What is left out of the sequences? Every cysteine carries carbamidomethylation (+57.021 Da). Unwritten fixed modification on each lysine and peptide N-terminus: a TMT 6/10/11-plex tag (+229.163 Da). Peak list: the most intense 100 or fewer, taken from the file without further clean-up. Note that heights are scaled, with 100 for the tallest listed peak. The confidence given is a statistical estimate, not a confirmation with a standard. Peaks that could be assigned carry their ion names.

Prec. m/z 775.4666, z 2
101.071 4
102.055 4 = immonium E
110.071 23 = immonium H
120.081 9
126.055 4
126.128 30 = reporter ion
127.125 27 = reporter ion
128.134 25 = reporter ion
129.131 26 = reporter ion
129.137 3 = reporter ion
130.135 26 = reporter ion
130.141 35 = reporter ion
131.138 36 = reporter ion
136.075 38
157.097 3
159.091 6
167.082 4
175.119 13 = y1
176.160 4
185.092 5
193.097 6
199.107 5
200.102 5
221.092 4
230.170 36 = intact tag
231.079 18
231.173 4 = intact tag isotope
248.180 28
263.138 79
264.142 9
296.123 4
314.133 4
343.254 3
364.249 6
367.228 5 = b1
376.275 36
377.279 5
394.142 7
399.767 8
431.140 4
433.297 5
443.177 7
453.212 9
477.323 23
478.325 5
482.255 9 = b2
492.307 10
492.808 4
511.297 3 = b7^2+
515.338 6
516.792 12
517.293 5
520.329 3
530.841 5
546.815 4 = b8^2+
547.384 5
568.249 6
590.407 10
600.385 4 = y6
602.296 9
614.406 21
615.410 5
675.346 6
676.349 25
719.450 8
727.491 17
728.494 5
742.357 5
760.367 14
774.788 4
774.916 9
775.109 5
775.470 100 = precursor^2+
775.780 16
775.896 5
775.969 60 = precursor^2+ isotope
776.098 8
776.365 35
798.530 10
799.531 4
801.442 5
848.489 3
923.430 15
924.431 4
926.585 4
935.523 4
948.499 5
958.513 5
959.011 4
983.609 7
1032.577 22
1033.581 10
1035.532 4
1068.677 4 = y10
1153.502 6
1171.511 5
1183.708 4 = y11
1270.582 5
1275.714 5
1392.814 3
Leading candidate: HDLLIEAAAIVR
Confidence in the match: 90%
PTMs: only the fixed ones | Formula: C67[13C]4H121N18[15N]O19 | Calculated monoisotopic mass: 1548.9191 Da | Cleavages seen: 6 of 11 | Stretches of unproven order: L3-E6, A9-V11

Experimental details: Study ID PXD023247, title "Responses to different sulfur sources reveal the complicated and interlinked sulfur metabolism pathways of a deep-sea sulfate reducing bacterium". This one is from Oceanidesulfovibrio marinus. Sample details: run type: fraction series; strain: CS1; material: cells. Proteins were digested with trypsin. Precursors were fragmented using HCD; instrument: Q Exactive Plus.